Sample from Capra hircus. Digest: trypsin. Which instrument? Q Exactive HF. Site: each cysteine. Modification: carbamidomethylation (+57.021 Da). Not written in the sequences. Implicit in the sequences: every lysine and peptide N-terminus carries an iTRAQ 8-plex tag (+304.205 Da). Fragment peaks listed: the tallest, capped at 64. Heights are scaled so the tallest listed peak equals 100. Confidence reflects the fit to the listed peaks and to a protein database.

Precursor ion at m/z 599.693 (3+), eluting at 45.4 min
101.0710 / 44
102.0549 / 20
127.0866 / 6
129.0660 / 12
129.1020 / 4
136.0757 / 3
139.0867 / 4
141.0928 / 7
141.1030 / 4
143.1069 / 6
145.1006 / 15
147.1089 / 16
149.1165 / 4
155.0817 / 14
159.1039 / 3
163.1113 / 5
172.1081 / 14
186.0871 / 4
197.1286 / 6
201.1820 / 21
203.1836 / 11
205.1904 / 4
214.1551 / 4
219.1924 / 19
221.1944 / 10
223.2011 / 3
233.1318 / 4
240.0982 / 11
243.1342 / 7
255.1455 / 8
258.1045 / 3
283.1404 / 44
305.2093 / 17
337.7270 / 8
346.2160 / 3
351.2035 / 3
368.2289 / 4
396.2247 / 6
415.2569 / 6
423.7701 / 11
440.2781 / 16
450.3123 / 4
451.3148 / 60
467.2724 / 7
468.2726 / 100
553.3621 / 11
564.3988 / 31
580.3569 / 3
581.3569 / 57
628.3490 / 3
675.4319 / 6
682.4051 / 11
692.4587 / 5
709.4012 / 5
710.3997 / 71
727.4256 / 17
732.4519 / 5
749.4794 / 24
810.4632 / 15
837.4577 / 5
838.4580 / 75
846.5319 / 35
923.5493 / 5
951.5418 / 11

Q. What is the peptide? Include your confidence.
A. YLEQLPGQLK (99%)

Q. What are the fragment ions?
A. immonium Q at 101.0710 | immonium E at 102.0549 | int PG-CO at 127.0866 | immonium Y at 136.0757 | int PG at 155.0817 | int GQ at 186.0871 | int LE at 243.1342 | int PGQ at 283.1404 | whole tag at 305.2093 | int QLPG at 396.2247 | y5-NH3++ at 415.2569 | y5++ at 423.7701 | a1+ at 440.2781 | y1+ at 451.3148 | b1+ at 468.2726 | a2+ at 553.3621 | y2+ at 564.3988 | b2+ at 581.3569 | y3-NH3+ at 675.4319 | a3+ at 682.4051 | y3+ at 692.4587 | b3+ at 710.3997 | y4-NH3+ at 732.4519 | y4+ at 749.4794 | a4+ at 810.4632 | b4+ at 838.4580 | y5+ at 846.5319 | a5+ at 923.5493 | b5+ at 951.5418

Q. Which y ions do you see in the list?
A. y1, y2, y3, y4 and y5.

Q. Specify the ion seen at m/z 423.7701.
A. It is y5++ at m/z 423.7701: the last 5 residues (PGQLK), charge 2+.